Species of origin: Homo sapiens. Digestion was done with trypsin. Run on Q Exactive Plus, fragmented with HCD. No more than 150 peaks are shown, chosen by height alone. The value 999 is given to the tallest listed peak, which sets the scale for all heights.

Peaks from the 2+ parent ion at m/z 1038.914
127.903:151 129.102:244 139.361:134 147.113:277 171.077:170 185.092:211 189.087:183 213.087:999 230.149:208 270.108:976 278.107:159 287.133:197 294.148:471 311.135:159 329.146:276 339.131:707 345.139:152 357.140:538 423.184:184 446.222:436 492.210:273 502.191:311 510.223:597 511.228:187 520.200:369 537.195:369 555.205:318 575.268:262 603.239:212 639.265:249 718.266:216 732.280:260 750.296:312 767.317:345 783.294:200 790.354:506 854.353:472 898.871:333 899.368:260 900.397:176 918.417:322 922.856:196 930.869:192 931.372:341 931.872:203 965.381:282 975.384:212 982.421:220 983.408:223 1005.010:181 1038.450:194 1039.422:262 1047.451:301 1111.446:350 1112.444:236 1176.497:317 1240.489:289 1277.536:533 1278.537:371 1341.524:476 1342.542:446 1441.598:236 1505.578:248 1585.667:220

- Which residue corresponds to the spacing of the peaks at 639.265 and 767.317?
  They sit 128.052 apart, and that matches glutamine (Q) (residue mass 128.059).

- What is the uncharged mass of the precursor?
  Computed: 2075.813 Da. Method: (m/z − 1.00728) × 2.

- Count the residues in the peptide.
  Residues: 18.

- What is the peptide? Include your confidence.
  ESPDGSYTEEQSQESEM[Oxidation]K
Confidence in the match: 0.99

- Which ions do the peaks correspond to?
  y1-H2O at 129.10, y1 at 147.11, a2 at 189.09, y2-CH4SO at 230.15, PDG internal at 270.11, y2 at 294.15, EQS internal at 345.14, SPDG internal at 357.14, y3 at 423.18, y4-CH4SO at 446.22, y4-H2O at 492.21, y4 at 510.22, y4 13C at 511.23, PDGSY internal at 520.20, b6-H2O at 555.21, y5-CH4SO at 575.27, y5 at 639.27, b7-H2O at 718.27, y6-NH3 at 750.30, y6 at 767.32, y7-CH4SO at 790.35, y7 at 854.35, y16-CH4SO(2+) at 898.87, y16-CH4SO(2+) 13C at 899.37, y8-CH4SO at 918.42, y16(2+) at 930.87, y16(2+) 13C at 931.37, y16(2+) 13C2 at 931.87, y8-NH3 at 965.38, y8 at 982.42, y9-CH4SO at 1047.45, y9 at 1111.45, y9 13C at 1112.44, y10-CH4SO at 1176.50, y10 at 1240.49, y11-CH4SO at 1277.54, y11-CH4SO 13C at 1278.54, y11 at 1341.52

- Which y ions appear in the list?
  y1, y2, y3, y4, y5, y6, y7, y8, y9, y10, y11 and y16.

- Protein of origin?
  Formin-binding protein 1 (FNBP1, Q96RU3), residues 516 to 533.